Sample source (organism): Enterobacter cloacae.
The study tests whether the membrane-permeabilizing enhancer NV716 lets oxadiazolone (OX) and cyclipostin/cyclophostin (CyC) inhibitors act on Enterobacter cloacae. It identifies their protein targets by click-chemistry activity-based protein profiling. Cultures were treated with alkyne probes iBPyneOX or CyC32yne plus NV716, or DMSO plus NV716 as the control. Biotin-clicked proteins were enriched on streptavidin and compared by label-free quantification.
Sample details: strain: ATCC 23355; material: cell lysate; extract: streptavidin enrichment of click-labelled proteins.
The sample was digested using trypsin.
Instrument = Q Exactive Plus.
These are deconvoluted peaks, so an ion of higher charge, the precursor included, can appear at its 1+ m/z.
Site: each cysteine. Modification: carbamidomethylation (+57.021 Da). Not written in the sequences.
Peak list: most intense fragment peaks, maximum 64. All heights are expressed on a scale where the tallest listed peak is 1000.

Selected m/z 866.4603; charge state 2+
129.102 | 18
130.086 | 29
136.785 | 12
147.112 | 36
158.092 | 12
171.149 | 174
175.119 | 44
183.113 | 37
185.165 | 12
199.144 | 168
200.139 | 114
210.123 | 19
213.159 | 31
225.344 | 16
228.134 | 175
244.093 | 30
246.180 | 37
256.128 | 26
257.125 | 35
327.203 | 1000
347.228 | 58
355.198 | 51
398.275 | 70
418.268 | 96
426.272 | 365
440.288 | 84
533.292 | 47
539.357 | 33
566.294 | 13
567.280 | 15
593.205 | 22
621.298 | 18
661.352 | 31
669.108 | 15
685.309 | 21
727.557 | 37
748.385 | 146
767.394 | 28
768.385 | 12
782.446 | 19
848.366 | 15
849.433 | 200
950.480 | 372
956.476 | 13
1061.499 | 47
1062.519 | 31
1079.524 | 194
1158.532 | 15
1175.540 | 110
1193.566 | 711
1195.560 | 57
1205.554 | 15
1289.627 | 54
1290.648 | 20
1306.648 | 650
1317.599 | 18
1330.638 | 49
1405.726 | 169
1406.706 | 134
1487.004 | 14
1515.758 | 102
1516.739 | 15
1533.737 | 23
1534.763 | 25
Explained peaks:
129.102	y1-H2O
130.086	y1-NH3
147.112	y1
171.149	a2
185.165	int. VI-CO
199.144	b2
200.139	int. VQ-CO
213.159	int. VI
228.134	int. VQ
244.093	int. NE
246.180	y2
327.203	b3
347.228	y3
398.275	a4
418.268	y4
426.272	b4
440.288	int. VQVI
533.292	y5
539.357	b5
661.352	y6
748.385	y7
767.394	y14++
782.446	b7
849.433	y8
950.480	y9
1079.524	y10
1193.566	y11
1289.627	y12-NH3
1306.648	y12
1405.726	y13
1515.758	y14-H2O
1516.739	y14-NH3
Best hit: VVQVINETTSQDATVK (high)
Elemental formula: C73H126N20O28 | Calculated monoisotopic mass: 1730.9050 Da | Bond coverage: 14 of 15 | Source protein: Protein-export membrane protein SecF (secF, A0A176WTU2) | Residues: 114-129